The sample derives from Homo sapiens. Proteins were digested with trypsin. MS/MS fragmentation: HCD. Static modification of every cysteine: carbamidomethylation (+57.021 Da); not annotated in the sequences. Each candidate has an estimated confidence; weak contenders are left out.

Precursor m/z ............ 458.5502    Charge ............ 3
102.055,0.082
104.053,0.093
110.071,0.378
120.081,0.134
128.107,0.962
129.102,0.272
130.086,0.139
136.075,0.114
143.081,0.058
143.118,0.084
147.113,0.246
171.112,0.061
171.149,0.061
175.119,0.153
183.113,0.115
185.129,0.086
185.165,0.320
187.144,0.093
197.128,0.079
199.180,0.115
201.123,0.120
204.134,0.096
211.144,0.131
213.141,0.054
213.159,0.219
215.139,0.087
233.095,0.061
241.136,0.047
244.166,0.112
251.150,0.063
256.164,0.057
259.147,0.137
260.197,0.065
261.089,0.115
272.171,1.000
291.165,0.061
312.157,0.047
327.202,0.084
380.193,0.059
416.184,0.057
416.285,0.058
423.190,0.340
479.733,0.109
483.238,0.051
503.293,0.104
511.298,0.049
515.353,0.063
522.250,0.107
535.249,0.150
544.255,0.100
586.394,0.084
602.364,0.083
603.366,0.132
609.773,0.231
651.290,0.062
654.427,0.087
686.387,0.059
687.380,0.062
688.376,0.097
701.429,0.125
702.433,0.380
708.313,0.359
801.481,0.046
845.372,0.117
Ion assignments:
128.107	a1
110.071	Imm-H
708.313	y8
423.190	y9^2
129.102	y1-H2O
147.113	y1
609.773	y12^2
535.249	y11-H2O^2
130.086	y1-NH3
259.147	a2
845.372	y9
479.733	y10^2
522.250	y6
544.255	y11^2
204.134	y2
104.053	Imm-M
102.055	Imm-E
651.290	y7
291.165	y3
380.193	internal ELH
416.184	b3
Match: [Acetyl]-LMELHGEGSSSGK [almost certain]
Mass error: -0.4 ppm
Protein match: Small ribosomal subunit protein eS1 (RPS3A, P61247)
Organism: Homo sapiens
Stretches of unproven order: G8-S10